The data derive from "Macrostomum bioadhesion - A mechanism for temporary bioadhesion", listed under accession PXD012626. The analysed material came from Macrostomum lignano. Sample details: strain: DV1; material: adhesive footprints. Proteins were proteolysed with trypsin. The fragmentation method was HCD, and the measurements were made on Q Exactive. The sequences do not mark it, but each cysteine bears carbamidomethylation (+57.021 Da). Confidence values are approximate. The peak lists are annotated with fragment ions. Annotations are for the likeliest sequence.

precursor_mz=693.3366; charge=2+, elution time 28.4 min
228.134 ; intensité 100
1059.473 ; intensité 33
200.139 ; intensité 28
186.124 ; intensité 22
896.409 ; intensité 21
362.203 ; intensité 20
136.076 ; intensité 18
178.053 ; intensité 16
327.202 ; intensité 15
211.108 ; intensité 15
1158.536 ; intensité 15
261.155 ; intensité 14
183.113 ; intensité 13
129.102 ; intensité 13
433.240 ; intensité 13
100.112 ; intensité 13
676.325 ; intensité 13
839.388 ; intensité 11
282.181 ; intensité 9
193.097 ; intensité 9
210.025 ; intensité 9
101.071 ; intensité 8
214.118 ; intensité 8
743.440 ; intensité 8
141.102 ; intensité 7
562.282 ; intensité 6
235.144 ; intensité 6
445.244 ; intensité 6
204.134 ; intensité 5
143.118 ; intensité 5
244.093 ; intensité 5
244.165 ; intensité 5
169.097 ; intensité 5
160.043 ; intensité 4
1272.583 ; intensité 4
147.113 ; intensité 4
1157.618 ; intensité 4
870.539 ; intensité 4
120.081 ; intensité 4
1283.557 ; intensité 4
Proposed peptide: no confident match
Measured neutral mass: 1384.659 Da